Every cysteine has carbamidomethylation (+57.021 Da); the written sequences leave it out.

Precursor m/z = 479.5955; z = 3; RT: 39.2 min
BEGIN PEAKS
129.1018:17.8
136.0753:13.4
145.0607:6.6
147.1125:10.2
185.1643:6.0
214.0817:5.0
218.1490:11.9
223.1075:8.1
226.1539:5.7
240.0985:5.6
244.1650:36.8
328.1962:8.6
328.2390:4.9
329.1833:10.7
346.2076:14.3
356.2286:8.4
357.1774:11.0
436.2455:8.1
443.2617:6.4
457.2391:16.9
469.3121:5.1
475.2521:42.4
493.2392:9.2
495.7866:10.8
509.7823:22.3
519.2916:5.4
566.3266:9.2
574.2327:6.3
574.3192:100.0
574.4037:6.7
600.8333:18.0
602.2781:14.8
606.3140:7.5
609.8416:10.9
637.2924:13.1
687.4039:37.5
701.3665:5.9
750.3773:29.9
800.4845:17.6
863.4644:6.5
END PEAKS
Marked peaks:
147.1125 → y1
218.1490 → y2
346.2076 → y3
475.2521 → y4
574.3192 → y5
687.4039 → y6
800.4845 → y7
145.0607 → b2
637.2924 → b5
750.3773 → b6
863.4644 → b7
129.1018 → y1-H2O
328.1962 → y3-H2O
329.1833 → y3-NH3
457.2391 → y4-H2O
214.0817 → b3-H2O
356.2286 → int K[GG]L
357.1774 → int VEQ
469.3121 → int K[GG]LL
493.2392 → int SYK[GG]
519.2916 → int YK[GG]L
136.0753 → imm Y
Best match: GSSYK[GG]LLVEQAK (near certain, 99%)
Modifications: a diglycine remnant of ubiquitin on K5; Precursor error: -1.7 ppm; Bonds covered: 8 of 11; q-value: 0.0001; Observed mass: 1435.765 Da

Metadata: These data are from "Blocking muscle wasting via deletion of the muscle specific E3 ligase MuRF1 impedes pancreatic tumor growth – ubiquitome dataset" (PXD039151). The sample is from Mus musculus. Recorded for this sample: material: tibialis anterior muscle (pooled); extract: diGly (K-ε-GG) ubiquitin remnant peptide enrichment. The proteins were cleaved with trypsin. Spectra from Orbitrap Fusion Lumos, fragmentation method HCD.